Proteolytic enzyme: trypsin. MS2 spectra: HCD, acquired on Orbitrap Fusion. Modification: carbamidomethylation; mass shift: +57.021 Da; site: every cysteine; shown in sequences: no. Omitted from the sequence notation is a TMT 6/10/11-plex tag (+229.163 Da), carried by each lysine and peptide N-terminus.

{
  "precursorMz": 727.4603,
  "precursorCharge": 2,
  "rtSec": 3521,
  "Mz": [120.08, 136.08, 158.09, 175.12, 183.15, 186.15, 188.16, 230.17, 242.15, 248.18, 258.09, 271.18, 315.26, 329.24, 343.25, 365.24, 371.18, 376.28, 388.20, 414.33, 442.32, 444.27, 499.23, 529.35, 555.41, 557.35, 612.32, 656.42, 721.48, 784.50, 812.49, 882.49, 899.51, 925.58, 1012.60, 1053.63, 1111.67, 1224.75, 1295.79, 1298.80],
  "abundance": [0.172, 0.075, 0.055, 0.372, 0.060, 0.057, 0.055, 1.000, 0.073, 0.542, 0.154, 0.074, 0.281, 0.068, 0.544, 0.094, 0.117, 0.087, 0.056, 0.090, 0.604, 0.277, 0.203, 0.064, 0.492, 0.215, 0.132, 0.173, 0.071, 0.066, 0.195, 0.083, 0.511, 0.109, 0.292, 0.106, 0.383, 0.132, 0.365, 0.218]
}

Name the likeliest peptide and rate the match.
LVLPCLQLLR
Estimated confidence: 99%

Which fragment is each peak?
y1-NH3 158.09
y1 175.12
whole tag 230.17
int. LQ 242.15
int. PC 258.09
y2-NH3 271.18
a1 315.26
b1 343.25
int. LPC 371.18
a2 414.33
b2 442.32
int. PCLQ 499.23
y4 529.35
b3 555.41
int. PCLQL 612.32
a5 784.50
b5 812.49
y7-NH3 882.49
y7 899.51
b6 925.58
y8 1012.60
b7 1053.63
y9 1111.67

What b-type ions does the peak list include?
b1, b2, b3, b5, b6 and b7.

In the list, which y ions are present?
y1, y4, y7, y8 and y9.

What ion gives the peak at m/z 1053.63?
Ion: b7. m/z: 1053.63. Corresponds to the first 7 residues (LVLPCLQ), charge 1+.